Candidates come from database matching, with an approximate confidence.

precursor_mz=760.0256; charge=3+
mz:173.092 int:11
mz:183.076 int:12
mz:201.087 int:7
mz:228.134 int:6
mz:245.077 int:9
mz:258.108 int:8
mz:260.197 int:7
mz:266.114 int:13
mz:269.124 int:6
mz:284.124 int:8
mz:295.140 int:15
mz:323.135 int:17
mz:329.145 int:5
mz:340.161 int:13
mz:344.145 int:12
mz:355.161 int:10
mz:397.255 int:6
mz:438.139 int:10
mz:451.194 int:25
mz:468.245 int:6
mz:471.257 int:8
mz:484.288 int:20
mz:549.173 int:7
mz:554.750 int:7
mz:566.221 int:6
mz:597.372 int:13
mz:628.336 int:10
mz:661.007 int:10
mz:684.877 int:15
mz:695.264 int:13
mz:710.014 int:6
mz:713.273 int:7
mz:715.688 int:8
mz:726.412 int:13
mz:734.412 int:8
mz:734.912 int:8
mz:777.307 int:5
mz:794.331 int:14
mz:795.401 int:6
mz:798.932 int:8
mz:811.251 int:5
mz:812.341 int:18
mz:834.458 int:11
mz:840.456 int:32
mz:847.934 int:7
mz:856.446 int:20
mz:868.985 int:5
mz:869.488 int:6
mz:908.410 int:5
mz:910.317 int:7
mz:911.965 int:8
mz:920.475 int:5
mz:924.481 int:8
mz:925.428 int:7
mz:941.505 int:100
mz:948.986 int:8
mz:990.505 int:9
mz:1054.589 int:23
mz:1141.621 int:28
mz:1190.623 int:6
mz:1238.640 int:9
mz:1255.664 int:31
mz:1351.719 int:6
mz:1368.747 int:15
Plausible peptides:
#1 EAT(ph)GQDEVLNSITNELSHIK (0.99)
PTMs: phosphorylation on T3 | Chemical formula: C92H153N26O39P | Monoisotopic mass: 2277.0526 Da | Precursor mass error: +1.0 ppm | Bonds covered: 17 of 19 | Observed mass: 2277.055 Da
Interpreted peaks: a2 (173.09); b2-H2O (183.08); b2 (201.09); int(LN) (228.13); int(DE) (245.08); y2 (260.20); b3-H3PO4 (284.12); int(DEV) (344.15); y3 (397.26); int(AT(ph)GQ) (438.14); y8^2+ (471.26); y4 (484.29); b5-H2O (549.17); y5 (597.37); y11^2+ (628.34); y12^2+ (684.88); b7-H3PO4 (713.27); y6 (726.41); y13^2+ (734.41); y13^2+ M+1 (734.91); y14^2+ (798.93); b7 (811.25); b8-H3PO4 (812.34); y7 (840.46); y15-NH3^2+ (847.93); y15^2+ (856.45); b8 (910.32); y16-NH3^2+ (911.97); y16^2+ (920.48); y8-NH3 (924.48); b9-H3PO4 (925.43); y8 (941.51); y17^2+ (948.99); y18-H3PO4^2+ (990.51); y9 (1054.59); y10 (1141.62); y11-NH3 (1238.64); y11 (1255.66); y12-NH3 (1351.72); y12 (1368.75)

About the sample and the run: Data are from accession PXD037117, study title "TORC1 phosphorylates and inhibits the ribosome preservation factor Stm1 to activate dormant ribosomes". Species in the dataset: Saccharomyces cerevisiae and Homo sapiens. Sample conditions: extract: phosphopeptides (Fe(III)-IMAC enrichment). Acquired on Orbitrap Fusion Lumos.